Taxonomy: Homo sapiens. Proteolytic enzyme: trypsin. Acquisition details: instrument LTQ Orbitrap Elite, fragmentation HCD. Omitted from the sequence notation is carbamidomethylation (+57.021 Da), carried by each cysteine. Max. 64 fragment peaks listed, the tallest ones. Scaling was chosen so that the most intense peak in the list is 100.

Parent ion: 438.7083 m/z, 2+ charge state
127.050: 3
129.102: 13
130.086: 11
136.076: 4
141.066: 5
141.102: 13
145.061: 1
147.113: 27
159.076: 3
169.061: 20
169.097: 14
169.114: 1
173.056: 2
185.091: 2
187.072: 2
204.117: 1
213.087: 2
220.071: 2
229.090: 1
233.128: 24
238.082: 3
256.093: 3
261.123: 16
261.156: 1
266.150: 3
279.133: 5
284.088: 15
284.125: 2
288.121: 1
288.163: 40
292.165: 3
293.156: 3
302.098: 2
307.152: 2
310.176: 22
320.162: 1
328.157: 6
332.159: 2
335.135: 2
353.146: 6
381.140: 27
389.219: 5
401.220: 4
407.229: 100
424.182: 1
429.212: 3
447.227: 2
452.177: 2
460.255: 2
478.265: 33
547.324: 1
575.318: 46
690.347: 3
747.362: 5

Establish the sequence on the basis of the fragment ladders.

Precursor at m/z 438.7083 and 2+, hence neutral mass 875.402 Da.

We read the y series from the C-terminus, starting from water plus a proton (19.018):
y1 147.113: +128.095 = K
y2 310.176: +163.063 = Y
y3 407.229: +97.053 = P
y4 478.265: +71.036 = A
y5 575.318: +97.053 = P
y6 690.347: +115.029 = D
y7 747.362: +57.015 = G
Taking the last y ion from MH+ leaves 129.05 = E

The b series is read from the N-terminus and starts from a proton (1.007):
b ion 187.072: +186.065 = perhaps W, or A + D, or E + G (order unknown)
b ion 302.098: +115.026 = D

The matched sequence, EGDPAPYK, has a theoretical mass of 875.402 Da.

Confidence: confident
Ion assignments: 129.102 (y(1)-H2O) | 130.086 (y(1)-NH3) | 136.076 (imm Y) | 141.102 (int PA-CO) | 145.061 (int GD-CO) | 147.113 (y(1)) | 159.076 (a(2)) | 169.061 (b(2)-H2O) | 169.097 (int PA) | 173.056 (int GD) | 185.091 (int DP-CO) | 187.072 (b(2)) | 213.087 (int DP) | 233.128 (int PY-CO) | 261.123 (int PY) | 266.150 (int PAP) | 284.088 (b(3)-H2O) | 284.125 (int DPA) | 288.163 (y(5)++) | 292.165 (y(2)-H2O) | 302.098 (b(3)) | 310.176 (y(2)) | 332.159 (int APY) | 381.140 (b(4)-H2O) | 389.219 (y(3)-H2O) | 407.229 (y(3)) | 429.212 (int PAPY) | 452.177 (b(5)-H2O) | 460.255 (y(4)-H2O) | 478.265 (y(4)) | 575.318 (y(5)) | 690.347 (y(6)) | 747.362 (y(7))